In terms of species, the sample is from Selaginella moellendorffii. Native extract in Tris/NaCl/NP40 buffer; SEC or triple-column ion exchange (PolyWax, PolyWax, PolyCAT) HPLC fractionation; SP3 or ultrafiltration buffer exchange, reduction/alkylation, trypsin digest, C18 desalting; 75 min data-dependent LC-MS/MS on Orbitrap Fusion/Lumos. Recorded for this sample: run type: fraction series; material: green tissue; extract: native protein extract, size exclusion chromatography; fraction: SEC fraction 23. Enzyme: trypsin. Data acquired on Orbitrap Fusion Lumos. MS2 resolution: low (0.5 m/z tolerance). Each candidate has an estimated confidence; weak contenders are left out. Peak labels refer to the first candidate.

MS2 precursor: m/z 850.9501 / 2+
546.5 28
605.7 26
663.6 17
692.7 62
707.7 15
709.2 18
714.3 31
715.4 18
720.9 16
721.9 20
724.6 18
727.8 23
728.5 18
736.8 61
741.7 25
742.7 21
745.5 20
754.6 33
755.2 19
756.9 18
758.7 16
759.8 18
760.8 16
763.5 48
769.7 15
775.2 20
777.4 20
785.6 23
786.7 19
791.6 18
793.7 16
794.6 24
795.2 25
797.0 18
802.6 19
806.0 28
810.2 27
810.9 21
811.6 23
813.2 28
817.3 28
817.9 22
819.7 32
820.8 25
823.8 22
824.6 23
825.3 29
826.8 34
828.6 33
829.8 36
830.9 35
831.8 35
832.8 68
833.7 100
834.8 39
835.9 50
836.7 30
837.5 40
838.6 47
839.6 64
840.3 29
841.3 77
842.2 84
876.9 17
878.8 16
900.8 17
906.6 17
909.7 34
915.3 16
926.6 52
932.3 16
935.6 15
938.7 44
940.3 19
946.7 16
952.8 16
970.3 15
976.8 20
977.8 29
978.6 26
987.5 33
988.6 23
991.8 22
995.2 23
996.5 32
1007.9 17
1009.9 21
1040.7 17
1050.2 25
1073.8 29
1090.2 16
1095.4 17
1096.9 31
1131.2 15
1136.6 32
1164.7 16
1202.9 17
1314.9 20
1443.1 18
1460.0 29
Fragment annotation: 763.5: y7 | 842.2: p-H2O²⁺ | 926.6: y8 | 938.7: b7 | 1073.8: y9
First choice: LKQEEFYGTPTFLK (very high)
PTMs: none | Elemental formula: C81H121N17O23 | Calculated monoisotopic mass: 1699.8821 Da | Precursor error: +2.1 ppm | Share of listed intensity explained: 9% | Bonds covered: 3 of 13 | Observed mass: 1699.886 Da | Order taken from the database: L1-E5, G8-K14